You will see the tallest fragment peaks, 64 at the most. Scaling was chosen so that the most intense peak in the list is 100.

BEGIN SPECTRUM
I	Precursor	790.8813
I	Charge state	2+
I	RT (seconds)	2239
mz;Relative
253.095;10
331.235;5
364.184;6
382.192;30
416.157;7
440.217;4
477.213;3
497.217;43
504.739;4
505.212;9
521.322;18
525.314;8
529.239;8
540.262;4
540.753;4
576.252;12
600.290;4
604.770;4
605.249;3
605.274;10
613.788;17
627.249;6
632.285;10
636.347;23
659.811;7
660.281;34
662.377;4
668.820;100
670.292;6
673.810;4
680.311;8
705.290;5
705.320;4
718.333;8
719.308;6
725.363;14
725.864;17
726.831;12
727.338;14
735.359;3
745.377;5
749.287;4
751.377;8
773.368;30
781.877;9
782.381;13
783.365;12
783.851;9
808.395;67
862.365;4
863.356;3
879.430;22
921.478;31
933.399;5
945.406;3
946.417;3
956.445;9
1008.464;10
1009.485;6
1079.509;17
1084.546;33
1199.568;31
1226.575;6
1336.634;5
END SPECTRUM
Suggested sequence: MLHDYIGDDAFRK 0.99
PTMs: none
Error: +1.7 ppm
Explained intensity: 68%
Backbone bonds with an ion: 9 of 12
Observed mass: 1579.748 Da
Stretches of unproven order: A10-K13
Assignments:
ion	m/z
y4	521.32
y5	636.35
y6	751.38
y7	808.40
y8	921.48
y9	1084.55
y10	1199.57
y10++	600.29
y11	1336.63
y11++	668.82
y12++	725.36
b3	382.19
b4	497.22
b5	660.28
b6	773.37
b8	945.41
y11-H2O++	659.81
b3-H2O	364.18
a5	632.29
a6	745.38
precursor-H2O++	781.88
internal HD	253.10
internal HDY	416.16
internal LHDY	529.24
y12++ isotope	725.86
precursor-H2O++ isotope	782.38
b8 isotope	946.42

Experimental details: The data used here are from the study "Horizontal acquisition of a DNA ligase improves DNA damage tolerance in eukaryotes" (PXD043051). Sample: Adineta vaga. Sample conditions: material: whole animal soluble protein extract. Proteins were cut into peptides with trypsin. The mass spectrometer was timsTOF Pro.